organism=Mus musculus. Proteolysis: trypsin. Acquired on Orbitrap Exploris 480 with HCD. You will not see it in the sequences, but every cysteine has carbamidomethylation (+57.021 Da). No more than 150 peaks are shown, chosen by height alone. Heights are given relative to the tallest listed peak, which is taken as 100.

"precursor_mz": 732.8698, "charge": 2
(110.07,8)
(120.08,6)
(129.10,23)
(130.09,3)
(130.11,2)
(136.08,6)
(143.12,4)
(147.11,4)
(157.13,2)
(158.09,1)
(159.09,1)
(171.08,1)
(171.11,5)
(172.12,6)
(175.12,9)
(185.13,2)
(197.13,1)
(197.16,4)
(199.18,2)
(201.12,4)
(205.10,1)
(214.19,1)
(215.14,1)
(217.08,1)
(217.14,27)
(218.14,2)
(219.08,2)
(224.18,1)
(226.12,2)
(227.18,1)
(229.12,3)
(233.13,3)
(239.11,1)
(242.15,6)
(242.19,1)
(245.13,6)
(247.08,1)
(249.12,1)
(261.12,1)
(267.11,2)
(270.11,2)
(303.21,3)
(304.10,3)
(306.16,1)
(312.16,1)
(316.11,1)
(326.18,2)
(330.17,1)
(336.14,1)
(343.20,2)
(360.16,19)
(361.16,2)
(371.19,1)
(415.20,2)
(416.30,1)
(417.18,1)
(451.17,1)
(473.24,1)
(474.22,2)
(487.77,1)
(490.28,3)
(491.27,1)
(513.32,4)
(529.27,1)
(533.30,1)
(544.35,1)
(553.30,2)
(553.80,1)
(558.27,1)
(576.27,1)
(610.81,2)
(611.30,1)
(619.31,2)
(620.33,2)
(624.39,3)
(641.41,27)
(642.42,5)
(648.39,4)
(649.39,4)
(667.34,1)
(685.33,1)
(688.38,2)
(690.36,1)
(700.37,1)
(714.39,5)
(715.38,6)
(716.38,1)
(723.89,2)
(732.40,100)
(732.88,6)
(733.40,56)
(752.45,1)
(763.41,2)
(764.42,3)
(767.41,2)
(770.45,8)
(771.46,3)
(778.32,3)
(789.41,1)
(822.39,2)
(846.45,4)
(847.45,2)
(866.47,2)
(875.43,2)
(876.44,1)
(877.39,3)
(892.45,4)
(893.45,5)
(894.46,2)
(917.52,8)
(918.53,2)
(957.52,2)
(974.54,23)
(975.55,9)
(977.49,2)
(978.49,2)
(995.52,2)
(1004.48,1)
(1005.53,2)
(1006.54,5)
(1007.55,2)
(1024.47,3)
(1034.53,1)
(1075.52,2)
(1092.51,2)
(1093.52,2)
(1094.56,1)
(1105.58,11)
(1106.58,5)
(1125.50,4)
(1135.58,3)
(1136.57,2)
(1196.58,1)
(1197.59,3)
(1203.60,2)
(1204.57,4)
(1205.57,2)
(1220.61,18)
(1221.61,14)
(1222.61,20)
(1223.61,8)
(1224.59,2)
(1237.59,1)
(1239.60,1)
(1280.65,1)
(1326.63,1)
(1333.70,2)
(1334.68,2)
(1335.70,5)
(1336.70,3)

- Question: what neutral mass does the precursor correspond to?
  It comes to 1463.725 Da, via (m/z − 1.00728) × 2.

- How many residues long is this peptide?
  12 amino acid residues.

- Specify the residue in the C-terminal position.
  Lysine, written K.

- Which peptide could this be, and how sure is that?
  MLDMGFEPQIRK
Match confidence: 99%

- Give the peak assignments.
  120.08: Imm-F
129.10: y1-H2O+
130.09: y1-NH3+
130.11: y1-H2O+ iso1
147.11: y1+
201.12: int. LD-CO
205.10: int. GF
217.14: a2+
218.14: a2+ iso1
219.08: int. DM-CO
226.12: int. PQ
229.12: int. LD
242.15: int. QI
245.13: b2+
247.08: int. DM
303.21: y2+
304.10: int. DMG
336.14: int. MGF
360.16: b3+
361.16: b3+ iso1
416.30: y3+
417.18: int. LDMG
487.77: y8++
544.35: y4+
553.30: y9++
553.80: y9++ iso1
610.81: y10++
611.30: y10++ iso1
641.41: y5+
667.34: y11++
770.45: y6+
771.46: y6+ iso1
917.52: y7+
918.53: y7+ iso1
957.52: y8-NH3+
974.54: y8+
975.55: y8+ iso1
1105.58: y9+
1106.58: y9+ iso1
1220.61: y10+
1333.70: y11+
Probably mixed in: KISEIEDAAFLAR, 2+, precursor 731.90. Ions: y1+ 175.12, b2+ 242.19, y6+ 648.39, y7+ 763.41, y8+ 892.45, y9+ 1005.53, y11+ 1221.61